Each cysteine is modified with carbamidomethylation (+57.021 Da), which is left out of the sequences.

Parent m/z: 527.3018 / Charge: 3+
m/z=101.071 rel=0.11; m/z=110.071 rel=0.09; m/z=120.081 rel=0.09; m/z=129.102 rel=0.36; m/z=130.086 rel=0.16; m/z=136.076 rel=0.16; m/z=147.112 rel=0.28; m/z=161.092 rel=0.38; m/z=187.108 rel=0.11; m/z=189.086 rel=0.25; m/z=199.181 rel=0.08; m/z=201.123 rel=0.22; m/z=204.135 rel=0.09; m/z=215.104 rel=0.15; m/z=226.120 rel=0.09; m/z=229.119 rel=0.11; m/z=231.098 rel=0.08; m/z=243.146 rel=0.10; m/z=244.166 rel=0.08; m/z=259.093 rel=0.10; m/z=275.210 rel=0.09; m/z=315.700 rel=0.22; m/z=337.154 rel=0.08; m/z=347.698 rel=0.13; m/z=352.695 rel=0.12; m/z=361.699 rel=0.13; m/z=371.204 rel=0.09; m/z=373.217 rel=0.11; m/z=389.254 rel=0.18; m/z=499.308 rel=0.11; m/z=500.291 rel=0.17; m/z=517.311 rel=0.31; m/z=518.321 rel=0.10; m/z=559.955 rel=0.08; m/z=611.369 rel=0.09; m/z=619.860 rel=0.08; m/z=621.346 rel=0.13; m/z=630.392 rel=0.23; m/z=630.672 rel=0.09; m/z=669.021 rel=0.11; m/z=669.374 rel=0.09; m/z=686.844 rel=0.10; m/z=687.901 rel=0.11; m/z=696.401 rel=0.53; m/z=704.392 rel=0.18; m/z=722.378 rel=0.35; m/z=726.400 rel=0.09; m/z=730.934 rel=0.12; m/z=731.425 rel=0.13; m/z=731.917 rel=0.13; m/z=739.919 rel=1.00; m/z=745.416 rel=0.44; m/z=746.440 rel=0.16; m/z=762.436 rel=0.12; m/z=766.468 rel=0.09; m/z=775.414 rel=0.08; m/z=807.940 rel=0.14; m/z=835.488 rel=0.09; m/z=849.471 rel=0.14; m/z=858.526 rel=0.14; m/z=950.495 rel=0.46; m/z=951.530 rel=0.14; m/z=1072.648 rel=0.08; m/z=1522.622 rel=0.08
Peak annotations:
m/z 101.071: imm Q
m/z 129.102: y(1)-H2O
m/z 130.086: y(1)-NH3
m/z 136.076: imm Y
m/z 147.112: y(1)
m/z 161.092: a(2)
m/z 189.086: b(2)
m/z 201.123: int. LD-CO
m/z 229.119: int. LD
m/z 243.146: int. NK
m/z 275.210: y(2)
m/z 315.700: y(5)^2
m/z 352.695: b(6)-H2O^2
m/z 361.699: b(6)^2
m/z 371.204: int. QNK
m/z 373.217: y(6)^2
m/z 389.254: y(3)
m/z 500.291: y(4)-NH3
m/z 517.311: y(4)
m/z 621.346: b(5)
m/z 630.392: y(5)
m/z 687.901: y(11)-NH3^2
m/z 696.401: y(11)^2
m/z 722.378: b(6)
m/z 739.919: y(12)^2
m/z 745.416: y(6)
m/z 950.495: b(8)
m/z 1072.648: y(9)
Best hit: TSYRLTLDIQNKK
How sure: 90%
Not ruled out: -
Monoisotopic mass: 1578.8730 Da; Explained intensity: 64%; Backbone bonds with an ion: 11 of 12; Source protein: Apolipoprotein B-100 (APOB, P04114); Protein's organism: Homo sapiens; Observed mass: 1578.884 Da; Residues whose order the peaks leave open: Y3-R4

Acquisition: The sample was prepared from Homo sapiens. For digestion, trypsin was used. Peptides were fragmented with HCD.